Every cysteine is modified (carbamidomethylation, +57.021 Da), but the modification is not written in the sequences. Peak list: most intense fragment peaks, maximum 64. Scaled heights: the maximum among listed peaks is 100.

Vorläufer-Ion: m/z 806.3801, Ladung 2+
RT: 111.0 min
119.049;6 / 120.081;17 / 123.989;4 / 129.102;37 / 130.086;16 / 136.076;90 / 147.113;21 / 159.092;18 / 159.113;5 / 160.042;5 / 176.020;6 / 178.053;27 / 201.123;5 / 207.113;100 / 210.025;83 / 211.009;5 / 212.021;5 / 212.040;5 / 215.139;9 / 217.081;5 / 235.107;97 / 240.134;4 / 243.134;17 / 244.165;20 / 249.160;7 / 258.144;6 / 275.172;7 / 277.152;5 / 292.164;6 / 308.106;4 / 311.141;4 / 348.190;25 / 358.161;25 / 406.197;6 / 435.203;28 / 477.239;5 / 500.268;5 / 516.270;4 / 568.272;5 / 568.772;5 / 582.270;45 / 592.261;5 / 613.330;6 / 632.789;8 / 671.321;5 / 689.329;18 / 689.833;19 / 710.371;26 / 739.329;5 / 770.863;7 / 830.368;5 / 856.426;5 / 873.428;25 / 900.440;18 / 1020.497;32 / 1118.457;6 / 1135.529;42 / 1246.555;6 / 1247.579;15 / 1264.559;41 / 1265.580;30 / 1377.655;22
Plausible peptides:
#1 AYLEDFYKFCQK - 99%
Formula: C76H106N16O21S
Monoisotopic mass: 1610.7439 Da
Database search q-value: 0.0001
Precursor neutral mass: 1610.746 Da
Order not fixed by the main ion series: none
Peak assignments:
147.11: y1 +K
275.17: y2 +Q
435.20: y3 +C
582.27: y4 +F
710.37: y5 +K
873.43: y6 +Y
1020.50: y7 +F
1135.53: y8 +D
568.27: y8²⁺
1264.56: y9 +E
632.79: y9²⁺
1377.66: y10 +L
689.33: y10²⁺
770.86: y11²⁺ +Y
235.11: b2 +AY
348.19: b3 +L
477.24: b4 +E
592.26: b5 +D
739.33: b6 +F
129.10: y1-H2O
130.09: y1-NH3
258.14: y2-NH3
1246.56: y9-H2O
207.11: a2
215.14: internal LE-CO
243.13: internal LE
249.16: internal YL-CO
277.15: internal YL
292.16: internal YK
308.11: internal FC
311.14: internal FY
358.16: internal LED
406.20: internal YLE
120.08: imm F
136.08: imm Y
568.77: y8²⁺ M+1
689.83: y10²⁺ M+1

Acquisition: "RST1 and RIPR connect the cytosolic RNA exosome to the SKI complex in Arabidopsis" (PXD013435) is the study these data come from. organism=Arabidopsis thaliana. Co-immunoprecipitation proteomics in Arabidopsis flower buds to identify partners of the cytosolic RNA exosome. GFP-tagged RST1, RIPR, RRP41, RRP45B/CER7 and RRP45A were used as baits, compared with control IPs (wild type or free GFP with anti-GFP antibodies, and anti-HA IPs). The sample: strain: Col-0; material: flower buds. Protease used: trypsin. Instrument used: Q Exactive.